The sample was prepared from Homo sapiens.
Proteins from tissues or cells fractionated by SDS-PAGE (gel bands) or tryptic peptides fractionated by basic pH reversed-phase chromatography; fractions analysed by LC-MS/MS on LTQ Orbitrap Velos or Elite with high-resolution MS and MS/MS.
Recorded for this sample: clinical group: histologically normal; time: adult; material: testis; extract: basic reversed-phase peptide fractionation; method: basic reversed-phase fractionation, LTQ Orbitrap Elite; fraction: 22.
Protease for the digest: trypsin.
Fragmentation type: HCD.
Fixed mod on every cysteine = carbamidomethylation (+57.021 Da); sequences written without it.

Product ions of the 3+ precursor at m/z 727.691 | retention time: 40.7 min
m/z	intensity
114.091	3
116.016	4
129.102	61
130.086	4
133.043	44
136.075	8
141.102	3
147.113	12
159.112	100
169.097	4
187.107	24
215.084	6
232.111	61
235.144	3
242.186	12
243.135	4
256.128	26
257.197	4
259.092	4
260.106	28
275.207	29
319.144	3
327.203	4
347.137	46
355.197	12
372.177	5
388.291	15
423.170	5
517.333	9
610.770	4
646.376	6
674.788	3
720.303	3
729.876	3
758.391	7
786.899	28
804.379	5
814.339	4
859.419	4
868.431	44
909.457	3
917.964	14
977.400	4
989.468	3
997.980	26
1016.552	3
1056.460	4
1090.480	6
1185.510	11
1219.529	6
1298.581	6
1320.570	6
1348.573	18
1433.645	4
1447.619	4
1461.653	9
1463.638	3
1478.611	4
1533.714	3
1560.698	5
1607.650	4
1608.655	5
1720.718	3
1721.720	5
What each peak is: {"147.113": "y1", "275.207": "y2", "388.291": "y3", "517.333": "y4", "646.376": "y5", "1016.552": "y8", "729.876": "y12++", "758.391": "y13++", "786.899": "y14++", "868.431": "y15++", "917.964": "y16++", "997.980": "y17++", "187.107": "b2", "347.137": "b3", "129.102": "y1-H2O", "130.086": "y1-NH3", "257.197": "y2-H2O", "859.419": "y15-H2O++", "909.457": "y16-NH3++", "989.468": "y17-NH3++", "169.097": "b2-H2O", "159.112": "a2", "319.144": "a3", "232.111": "VC-CO internal", "242.186": "LK internal", "243.135": "IE internal", "259.092": "EE internal", "260.106": "VC internal", "372.177": "IEE internal", "423.170": "CVY internal", "133.043": "Imm-C(cam)", "136.075": "Imm-Y"}
Best candidate: SVCVYGGGNRDEQIEELKK (confident)
Molecular formula: C91H149N27O33S
Monoisotopic mass: 2180.0532 Da
Bonds covered: 12 of 18
From protein: Probable ATP-dependent RNA helicase DDX43 (DDX43, Q9NXZ2)
Residues whose order the peaks leave open: S1-V2, G8-D11, E12-I14